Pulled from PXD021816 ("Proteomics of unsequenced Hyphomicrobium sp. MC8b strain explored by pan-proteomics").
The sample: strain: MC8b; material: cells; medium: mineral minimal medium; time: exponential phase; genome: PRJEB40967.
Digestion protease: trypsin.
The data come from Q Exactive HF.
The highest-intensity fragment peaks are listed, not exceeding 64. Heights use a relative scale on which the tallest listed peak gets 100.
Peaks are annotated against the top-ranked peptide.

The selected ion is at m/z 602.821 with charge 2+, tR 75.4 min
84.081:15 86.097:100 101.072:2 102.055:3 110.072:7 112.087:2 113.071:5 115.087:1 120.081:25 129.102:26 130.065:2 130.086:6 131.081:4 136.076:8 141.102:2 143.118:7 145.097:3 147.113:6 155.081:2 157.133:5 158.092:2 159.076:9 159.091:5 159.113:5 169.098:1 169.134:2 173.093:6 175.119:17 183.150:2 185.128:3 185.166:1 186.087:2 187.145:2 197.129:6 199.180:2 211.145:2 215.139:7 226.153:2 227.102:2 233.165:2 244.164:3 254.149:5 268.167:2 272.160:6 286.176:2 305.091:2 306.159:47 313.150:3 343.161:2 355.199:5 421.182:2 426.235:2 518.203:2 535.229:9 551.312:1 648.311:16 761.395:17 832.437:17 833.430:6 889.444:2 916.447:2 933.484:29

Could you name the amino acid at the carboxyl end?
Residue: arginine (R).

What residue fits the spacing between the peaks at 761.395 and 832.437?
Gap of 71.042 observed, consistent with residue mass 71.037 for alanine (A).

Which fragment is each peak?
175.119: y1; 306.159: y2; 421.182: y3; 535.229: y4; 648.311: y5; 761.395: y6; 832.437: y7; 933.484: y8; 159.076: b2; 272.160: b3; 158.092: y1-NH3; 518.203: y4-NH3; 916.447: y8-NH3; 254.149: b3-H2O; 355.199: b4-H2O; 426.235: b5-H2O; 131.081: a2; 244.164: a3; 145.097: internal TA-CO; 155.081: internal TA-H2O; 157.133: internal AL-CO; 173.093: internal TA; 185.128: internal AL; 187.145: internal IT-CO; 197.129: internal IT-H2O; 215.139: internal IT; 268.167: internal ITA-H2O; 286.176: internal ITA; 343.161: internal LND; 86.097: L/I immonium; 112.087: R-NH3 immonium

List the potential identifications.
TGITALLNDMR (secure)